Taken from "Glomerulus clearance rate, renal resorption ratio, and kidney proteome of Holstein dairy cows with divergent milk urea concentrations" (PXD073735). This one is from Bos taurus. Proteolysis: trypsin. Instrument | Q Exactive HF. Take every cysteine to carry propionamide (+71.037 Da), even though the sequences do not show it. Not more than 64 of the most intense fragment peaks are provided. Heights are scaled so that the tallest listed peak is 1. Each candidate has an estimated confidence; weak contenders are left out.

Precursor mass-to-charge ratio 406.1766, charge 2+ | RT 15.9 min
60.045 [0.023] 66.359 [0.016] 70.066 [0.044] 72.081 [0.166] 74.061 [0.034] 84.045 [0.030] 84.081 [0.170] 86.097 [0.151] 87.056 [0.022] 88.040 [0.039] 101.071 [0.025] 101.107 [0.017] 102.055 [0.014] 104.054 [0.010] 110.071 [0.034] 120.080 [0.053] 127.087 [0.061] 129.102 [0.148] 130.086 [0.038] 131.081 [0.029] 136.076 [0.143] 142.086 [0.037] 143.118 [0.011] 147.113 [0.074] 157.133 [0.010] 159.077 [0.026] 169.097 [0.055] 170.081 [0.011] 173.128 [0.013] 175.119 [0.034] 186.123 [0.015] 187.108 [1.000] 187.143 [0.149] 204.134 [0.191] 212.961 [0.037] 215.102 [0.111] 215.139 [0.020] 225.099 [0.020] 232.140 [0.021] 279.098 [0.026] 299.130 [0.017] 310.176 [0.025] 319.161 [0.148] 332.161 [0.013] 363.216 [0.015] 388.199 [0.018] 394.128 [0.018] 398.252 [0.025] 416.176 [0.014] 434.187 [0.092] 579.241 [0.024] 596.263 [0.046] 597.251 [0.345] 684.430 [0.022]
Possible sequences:
- DVYDDGK (prob. 0.99)
Formula: C34H50N8O15 | Theoretical neutral mass: 810.3396 Da | Explained intensity: 70% | Cleavages seen: 5 of 6 | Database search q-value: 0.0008 | Residues the ladder does not order: D1-V2
Fragment matches: {"y1 +K": 147.113, "y2 +G": 204.134, "y3 +D": 319.161, "y4 +D": 434.187, "y5 +Y": 597.251, "y5++": 299.130, "b2 +DV": 215.102, "y1-H2O": 129.102, "y1-NH3": 130.086, "y2-H2O": 186.123, "y4-H2O": 416.176, "y5-H2O": 579.241, "a1": 88.040, "a2": 187.108, "int YD": 279.098, "V immonium": 72.081, "K-NH3 immonium": 84.081, "K immonium": 101.107, "Y immonium": 136.076}